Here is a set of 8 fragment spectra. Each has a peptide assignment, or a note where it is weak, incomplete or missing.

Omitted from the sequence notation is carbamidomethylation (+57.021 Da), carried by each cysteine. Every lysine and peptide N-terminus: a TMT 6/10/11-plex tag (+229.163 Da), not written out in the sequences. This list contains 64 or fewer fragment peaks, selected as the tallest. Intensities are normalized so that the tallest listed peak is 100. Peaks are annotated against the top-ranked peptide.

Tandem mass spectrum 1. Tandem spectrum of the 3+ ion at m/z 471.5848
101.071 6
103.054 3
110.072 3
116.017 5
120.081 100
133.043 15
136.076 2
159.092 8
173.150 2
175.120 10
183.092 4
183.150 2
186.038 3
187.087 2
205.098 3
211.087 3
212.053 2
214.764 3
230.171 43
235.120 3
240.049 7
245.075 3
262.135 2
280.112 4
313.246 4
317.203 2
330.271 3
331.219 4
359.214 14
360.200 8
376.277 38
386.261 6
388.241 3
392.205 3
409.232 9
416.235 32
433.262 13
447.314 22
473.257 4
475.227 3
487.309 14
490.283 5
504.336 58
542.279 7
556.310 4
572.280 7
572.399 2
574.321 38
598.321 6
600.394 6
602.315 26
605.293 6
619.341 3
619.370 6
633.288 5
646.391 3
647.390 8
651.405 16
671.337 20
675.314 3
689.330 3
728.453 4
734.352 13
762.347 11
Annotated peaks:
376.28	y1
447.31	y2
504.34	y3
651.41	y4
359.21	b1
416.24	b2
602.32	b3
762.35	b4
487.31	y3-NH3
331.22	a1
388.24	a2
574.32	a3
734.35	a4
205.10	internal FG
120.08	imm. F
133.04	imm. C(cam)
159.09	imm. W
230.17	tag ion
ID: EGWCFGAK
Chance of being right: 99%

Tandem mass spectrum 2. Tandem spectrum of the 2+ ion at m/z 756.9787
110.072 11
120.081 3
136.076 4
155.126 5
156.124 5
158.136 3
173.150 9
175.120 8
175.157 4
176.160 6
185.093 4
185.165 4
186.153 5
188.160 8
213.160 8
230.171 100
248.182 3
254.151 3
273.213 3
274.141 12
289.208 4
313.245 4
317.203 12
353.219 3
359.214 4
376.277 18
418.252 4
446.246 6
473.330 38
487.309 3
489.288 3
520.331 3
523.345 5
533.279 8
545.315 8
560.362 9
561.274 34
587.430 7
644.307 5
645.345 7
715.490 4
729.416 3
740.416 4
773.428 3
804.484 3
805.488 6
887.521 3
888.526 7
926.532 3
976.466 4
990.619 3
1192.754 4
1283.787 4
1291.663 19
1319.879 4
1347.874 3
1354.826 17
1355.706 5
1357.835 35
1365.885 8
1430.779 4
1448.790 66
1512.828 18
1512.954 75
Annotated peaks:
376.28	y1
523.35	y2
926.53	y6
587.43	b1
990.62	b5
1512.95	precursor
120.08	imm. F
230.17	tag ion
ID: KFGAQFK
Chance of being right: 80%

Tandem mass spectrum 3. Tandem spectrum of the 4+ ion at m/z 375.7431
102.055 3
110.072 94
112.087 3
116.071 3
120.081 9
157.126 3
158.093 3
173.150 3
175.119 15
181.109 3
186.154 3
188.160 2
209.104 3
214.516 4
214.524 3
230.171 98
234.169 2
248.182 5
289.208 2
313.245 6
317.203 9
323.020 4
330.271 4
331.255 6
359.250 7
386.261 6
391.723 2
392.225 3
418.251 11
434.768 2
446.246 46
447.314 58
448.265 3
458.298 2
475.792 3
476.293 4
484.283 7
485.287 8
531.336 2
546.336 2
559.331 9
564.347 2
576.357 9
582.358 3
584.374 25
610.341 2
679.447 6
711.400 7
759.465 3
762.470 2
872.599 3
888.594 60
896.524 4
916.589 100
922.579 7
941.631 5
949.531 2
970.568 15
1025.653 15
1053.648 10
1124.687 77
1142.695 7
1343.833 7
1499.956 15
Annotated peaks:
447.31	y2
584.37	y3
941.63	y4
317.20	b1
446.25	b2
559.33	b3
916.59	b4
1053.65	b5
1124.69	b6
359.25	y1-NH3
289.21	a1
418.25	a2
531.34	a3
888.59	a4
1025.65	a5
1499.96	precursor
181.11	internal HA-CO
209.10	internal HA
679.45	internal LKHA
102.06	imm. E
110.07	imm. H
230.17	tag ion
ID: SELKHAK
Chance of being right: 99%

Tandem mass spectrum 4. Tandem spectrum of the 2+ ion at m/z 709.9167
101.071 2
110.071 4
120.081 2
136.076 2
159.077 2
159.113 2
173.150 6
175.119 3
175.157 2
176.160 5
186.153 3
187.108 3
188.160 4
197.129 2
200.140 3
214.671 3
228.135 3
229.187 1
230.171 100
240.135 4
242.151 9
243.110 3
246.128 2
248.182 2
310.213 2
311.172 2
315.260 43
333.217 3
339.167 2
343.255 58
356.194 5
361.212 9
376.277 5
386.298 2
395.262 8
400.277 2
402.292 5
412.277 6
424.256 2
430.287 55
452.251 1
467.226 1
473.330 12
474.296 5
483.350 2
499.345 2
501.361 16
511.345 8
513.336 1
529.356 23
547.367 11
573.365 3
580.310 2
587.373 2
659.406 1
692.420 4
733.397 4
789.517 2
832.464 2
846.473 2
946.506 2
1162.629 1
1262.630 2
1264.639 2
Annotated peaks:
376.28	y1
473.33	y2
587.37	y3
846.47	y5
361.21	b1
474.30	b2
573.37	b3
733.40	b4
832.46	b5
946.51	b6
333.22	a1
230.17	tag ion
ID: MIVCVNPK
Chance of being right: 90%

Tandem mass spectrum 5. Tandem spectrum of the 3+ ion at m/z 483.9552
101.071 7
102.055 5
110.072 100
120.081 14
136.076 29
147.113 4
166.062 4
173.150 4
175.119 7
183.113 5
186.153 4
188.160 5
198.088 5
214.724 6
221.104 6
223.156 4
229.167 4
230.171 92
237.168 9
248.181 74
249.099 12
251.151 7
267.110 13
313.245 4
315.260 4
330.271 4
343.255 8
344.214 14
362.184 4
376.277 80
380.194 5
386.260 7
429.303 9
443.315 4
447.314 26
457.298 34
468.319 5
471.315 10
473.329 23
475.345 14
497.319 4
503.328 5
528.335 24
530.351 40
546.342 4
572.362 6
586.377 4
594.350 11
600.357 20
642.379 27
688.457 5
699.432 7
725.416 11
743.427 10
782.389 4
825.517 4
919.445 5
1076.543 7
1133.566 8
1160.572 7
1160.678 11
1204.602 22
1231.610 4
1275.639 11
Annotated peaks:
376.28	y1
447.31	y2
594.35	y3
344.21	b1
457.30	b2
528.34	b3
642.38	b4
743.43	b5
530.35	y3-CH4SO
725.42	b5-H2O
429.30	a2
230.17	tag ion
ID: NIANTLM[+15.9949]AK
Chance of being right: 99%

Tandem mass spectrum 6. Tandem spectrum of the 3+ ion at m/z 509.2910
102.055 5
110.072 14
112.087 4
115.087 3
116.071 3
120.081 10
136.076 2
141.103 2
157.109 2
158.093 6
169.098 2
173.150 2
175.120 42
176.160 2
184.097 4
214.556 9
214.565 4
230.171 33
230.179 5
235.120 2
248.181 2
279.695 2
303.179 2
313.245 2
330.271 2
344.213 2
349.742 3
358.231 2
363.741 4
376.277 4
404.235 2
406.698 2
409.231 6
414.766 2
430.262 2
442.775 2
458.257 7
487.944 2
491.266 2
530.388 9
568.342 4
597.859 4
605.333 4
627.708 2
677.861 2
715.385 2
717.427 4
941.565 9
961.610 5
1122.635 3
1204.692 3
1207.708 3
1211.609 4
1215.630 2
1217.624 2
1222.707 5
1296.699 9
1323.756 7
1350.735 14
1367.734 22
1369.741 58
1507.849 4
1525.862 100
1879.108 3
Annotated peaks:
175.12	y1
1122.64	y8
605.33	y9²⁺
404.24	b2
491.27	b3
961.61	b5
568.34	b7²⁺
1222.71	b8
157.11	y1-H2O
158.09	y1-NH3
1204.69	b8-H2O
1525.86	precursor
102.06	imm. E
112.09	imm. R-NH3
230.17	tag ion
ID: SSSLKSSSER
Chance of being right: 99%

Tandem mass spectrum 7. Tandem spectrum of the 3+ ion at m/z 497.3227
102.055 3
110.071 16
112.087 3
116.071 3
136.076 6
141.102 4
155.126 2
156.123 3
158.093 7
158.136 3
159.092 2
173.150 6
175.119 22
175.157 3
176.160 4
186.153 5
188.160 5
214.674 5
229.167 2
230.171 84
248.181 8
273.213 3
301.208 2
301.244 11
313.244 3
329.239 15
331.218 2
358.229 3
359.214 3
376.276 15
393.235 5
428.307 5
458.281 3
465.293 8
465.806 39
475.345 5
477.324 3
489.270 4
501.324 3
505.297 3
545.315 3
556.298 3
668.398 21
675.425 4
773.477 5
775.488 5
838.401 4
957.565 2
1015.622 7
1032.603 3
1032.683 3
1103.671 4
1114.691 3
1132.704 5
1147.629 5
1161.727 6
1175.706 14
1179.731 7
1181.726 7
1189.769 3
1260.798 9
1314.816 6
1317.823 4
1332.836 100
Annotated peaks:
376.28	y1
475.35	y2
675.43	y4
1032.68	y5
1161.73	y6
329.24	b1
458.28	b2
1015.62	b5
1114.69	b6
301.24	a1
102.06	imm. E
230.17	tag ion
ID: VEKAEVK
Chance of being right: 90%

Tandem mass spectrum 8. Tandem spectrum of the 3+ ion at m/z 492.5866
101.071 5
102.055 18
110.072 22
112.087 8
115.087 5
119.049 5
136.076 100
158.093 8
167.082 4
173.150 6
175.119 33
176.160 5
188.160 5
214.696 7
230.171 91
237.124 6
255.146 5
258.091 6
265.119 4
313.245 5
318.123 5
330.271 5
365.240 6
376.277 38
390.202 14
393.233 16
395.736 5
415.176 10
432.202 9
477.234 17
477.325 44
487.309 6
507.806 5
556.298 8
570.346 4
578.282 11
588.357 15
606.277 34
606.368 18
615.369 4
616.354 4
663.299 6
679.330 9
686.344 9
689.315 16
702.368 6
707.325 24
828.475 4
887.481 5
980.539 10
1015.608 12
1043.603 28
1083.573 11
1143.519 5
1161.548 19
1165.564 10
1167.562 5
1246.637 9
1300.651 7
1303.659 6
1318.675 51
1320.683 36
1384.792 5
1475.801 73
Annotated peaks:
376.28	y1
477.33	y2
606.37	y3
390.20	b1
477.23	b2
606.28	b3
707.33	b4
588.36	y3-H2O
689.32	b4-H2O
578.28	a3
679.33	a4
102.06	imm. E
136.08	imm. Y
230.17	tag ion
ID: CSETYETK
Chance of being right: 99%

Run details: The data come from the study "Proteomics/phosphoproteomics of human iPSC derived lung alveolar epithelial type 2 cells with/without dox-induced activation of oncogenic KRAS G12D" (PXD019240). The sample comes from Homo sapiens. Proteins were digested with trypsin. Data were collected on Q Exactive HF-X. Where isotope peaks gave a fragment's charge, it was converted to its singly charged m/z.